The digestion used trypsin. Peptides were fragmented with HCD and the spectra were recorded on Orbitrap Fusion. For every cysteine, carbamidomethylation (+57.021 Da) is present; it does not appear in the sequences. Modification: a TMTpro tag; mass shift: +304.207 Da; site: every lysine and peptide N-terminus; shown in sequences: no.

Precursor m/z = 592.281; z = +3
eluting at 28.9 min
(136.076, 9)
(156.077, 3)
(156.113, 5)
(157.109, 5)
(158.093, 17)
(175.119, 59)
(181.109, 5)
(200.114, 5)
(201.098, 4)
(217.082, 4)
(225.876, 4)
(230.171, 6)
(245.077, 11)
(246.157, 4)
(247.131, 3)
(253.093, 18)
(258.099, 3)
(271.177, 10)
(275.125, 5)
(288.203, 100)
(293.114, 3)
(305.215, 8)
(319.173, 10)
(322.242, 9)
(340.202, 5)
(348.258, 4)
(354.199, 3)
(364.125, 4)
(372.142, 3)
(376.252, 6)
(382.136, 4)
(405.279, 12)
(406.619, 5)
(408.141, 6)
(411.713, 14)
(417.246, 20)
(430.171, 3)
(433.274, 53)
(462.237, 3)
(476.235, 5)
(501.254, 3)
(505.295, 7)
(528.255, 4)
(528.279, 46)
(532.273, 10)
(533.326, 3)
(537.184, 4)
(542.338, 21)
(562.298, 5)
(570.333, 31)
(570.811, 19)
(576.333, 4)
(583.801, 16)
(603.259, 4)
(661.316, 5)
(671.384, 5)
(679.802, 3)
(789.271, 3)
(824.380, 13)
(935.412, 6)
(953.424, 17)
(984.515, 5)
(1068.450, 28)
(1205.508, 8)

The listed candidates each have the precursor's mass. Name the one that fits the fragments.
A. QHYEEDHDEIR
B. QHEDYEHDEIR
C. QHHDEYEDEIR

C
Per candidate, the matched b and y ions number 9 for A, 9 for B and 16 for C.

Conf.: 99%
Peak labels: y(1) (175.119); y(2) (288.203); y(3) (417.246); y(4) (532.273); y(5) (661.316); y(6) (824.380); y(7) (953.424); y(8) (1068.450); y(9) (1205.508); y(9)++ (603.259); b(1) (433.274); b(2) (570.333); b(3)++ (354.199); b(4)++ (411.713); b(5)++ (476.235); b(8)++ (679.802); y(1)-H2O (157.109); y(1)-NH3 (158.093); y(2)-NH3 (271.177); y(7)-H2O (935.412); a(1) (405.279); a(2) (542.338); internal DE-CO (217.082); internal DE (245.077); internal HH-CO (247.131); internal HD (253.093); internal HH (275.125); internal EY (293.114); internal HDE-H2O (364.125); internal HDE (382.136); internal DEY (408.141); internal DEYE (537.184); imm(Y) (136.076); intact tag (305.215)